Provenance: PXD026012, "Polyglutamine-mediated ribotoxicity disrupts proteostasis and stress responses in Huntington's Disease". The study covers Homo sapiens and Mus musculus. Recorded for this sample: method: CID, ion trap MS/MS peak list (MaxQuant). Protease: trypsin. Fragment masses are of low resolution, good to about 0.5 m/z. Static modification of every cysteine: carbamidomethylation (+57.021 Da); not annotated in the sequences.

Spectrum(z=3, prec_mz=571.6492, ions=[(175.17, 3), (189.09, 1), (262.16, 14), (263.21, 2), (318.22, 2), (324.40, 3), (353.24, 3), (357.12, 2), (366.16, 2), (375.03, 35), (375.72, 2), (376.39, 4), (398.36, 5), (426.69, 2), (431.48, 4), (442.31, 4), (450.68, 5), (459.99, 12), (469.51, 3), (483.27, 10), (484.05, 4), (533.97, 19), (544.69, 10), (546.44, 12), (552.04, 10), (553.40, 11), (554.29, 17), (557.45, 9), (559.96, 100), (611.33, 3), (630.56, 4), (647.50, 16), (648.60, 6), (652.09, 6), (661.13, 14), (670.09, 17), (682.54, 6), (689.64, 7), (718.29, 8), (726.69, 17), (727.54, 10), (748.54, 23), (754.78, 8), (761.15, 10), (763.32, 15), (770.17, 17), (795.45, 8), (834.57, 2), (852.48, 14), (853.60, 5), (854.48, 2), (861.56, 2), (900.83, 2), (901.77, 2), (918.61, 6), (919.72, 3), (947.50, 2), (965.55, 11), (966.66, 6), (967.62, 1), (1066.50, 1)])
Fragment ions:
| m/z | ion |
|---|---|
| 175.17 | y_1 |
| 262.16 | y_2 |
| 546.44 | y_4 |
| 647.50 | y_5 |
| 324.40 | y_5++ |
| 748.54 | y_6 |
| 375.03 | y_6++ |
| 861.56 | y_7 |
| 431.48 | y_7++ |
| 918.61 | y_8 |
| 459.99 | y_8++ |
| 552.04 | y_10++ |
| 689.64 | y_12++ |
| 763.32 | y_13++ |
| 189.09 | b_2 |
| 483.27 | b_4 |
| 611.33 | b_5 |
| 795.45 | b_7 |
| 398.36 | b_7++ |
| 852.48 | b_8 |
| 426.69 | b_8++ |
| 965.55 | b_9 |
| 533.97 | b_10++ |
| 670.09 | b_12++ |
| 726.69 | b_13++ |
| 770.17 | b_14++ |
| 318.22 | b_3-H2O |
| 661.13 | b_12-H2O++ |
| 761.15 | b_14-H2O++ |
| 648.60 | y_5 isotope |
| 853.60 | b_8 isotope |
| 919.72 | y_8 isotope |
| 966.66 | b_9 isotope |
ID: TSFFQALGITTK[+43.0058]ISR 90%
Chemical formula: C77H125N21O23; Theoretical neutral mass: 1711.9257 Da; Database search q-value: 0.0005; Observed mass: 1711.926 Da